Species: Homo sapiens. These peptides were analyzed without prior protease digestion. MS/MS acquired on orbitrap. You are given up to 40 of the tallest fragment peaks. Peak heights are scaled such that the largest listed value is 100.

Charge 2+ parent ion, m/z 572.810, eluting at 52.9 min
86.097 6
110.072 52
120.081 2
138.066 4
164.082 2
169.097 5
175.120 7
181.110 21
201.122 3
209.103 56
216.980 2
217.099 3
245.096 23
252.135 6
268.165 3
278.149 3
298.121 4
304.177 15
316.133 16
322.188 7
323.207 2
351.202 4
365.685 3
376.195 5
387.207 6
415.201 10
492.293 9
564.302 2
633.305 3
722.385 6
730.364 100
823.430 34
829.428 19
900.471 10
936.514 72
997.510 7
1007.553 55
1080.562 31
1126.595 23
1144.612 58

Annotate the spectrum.
- 86.10: imm. L/I
- 110.07: imm. H
- 120.08: imm. F
- 175.12: y1
- 181.11: a2
- 209.10: b2
- 304.18: b3-H2O
- 322.19: b3
- 492.29: y4
- 564.30: precursor-NH3++
- 722.39: y6
- 823.43: b8
- 936.51: y8
- 1007.55: y9
- 1144.61: precursor

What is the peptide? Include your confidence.
- HALTTEGIFR: 99%